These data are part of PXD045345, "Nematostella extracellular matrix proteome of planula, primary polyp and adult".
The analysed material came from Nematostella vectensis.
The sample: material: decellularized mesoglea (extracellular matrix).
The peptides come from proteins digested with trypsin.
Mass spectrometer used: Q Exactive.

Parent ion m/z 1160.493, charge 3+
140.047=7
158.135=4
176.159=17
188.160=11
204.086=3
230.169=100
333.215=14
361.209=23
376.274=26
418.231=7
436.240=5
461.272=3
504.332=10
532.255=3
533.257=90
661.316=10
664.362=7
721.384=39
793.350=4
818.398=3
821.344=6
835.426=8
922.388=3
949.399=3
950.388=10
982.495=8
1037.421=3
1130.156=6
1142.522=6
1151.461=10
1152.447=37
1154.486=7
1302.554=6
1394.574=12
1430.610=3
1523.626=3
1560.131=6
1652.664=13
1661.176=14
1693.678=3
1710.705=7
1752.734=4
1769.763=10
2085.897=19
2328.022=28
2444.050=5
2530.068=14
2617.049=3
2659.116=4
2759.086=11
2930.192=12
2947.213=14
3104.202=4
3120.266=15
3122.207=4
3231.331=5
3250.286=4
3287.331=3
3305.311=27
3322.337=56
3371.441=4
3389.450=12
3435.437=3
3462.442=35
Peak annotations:
- y1+, 376.274
- y2+, 504.332
- y3+, 664.362
- y4+, 721.384
- y5+, 835.426
- y6+, 982.495
- y7+, 1142.522
- y8+, 1302.554
- y9+, 1430.610
- y12+, 1769.763
- y14+, 2085.897
- y16+, 2328.022
- y18+, 2530.068
- y19+, 2659.116
- y21+, 2947.213
- y23++, 1560.131
- b1+, 361.209
- b2+, 418.231
- b3+, 533.257
- b4+, 661.316
- b5+, 821.344
- b6+, 950.388
- b7+, 1037.421
- b8+, 1152.447
- b10+, 1394.574
- b12+, 1710.705
- b20+, 2759.086
- b23+, 3104.202
- y5-NH3+, 818.398
- y12-NH3+, 1752.734
- y21-NH3+, 2930.192
- b12-NH3+, 1693.678
- a1+, 333.215
- a5+, 793.350
- a6+, 922.388
- precursor-H2O+++, 1154.486
- tag ion, 230.169
Top candidate: [TMT6plex]-MGDQC[Carbamidomethyl]Q[Deamidated]SDIEC[Carbamidomethyl]RPNQQC[Carbamidomethyl]C[Carbamidomethyl]FNGC[Carbamidomethyl]QK[TMT6plex] (confident)
Modified residues: a TMT 6/10/11-plex tag on the N-terminus, carbamidomethylation on C5, deamidation on Q6, carbamidomethylation on C11, carbamidomethylation on C17, carbamidomethylation on C18, carbamidomethylation on C22 and a TMT 6/10/11-plex tag on K24; Matched intensity: 68%; Bond coverage: 19 of 23; Source protein: WAP domain-containing protein (NEMVEDRAFT_v1g113727, A7SCV5); Protein positions: 183-206; Observed mass: 3478.457 Da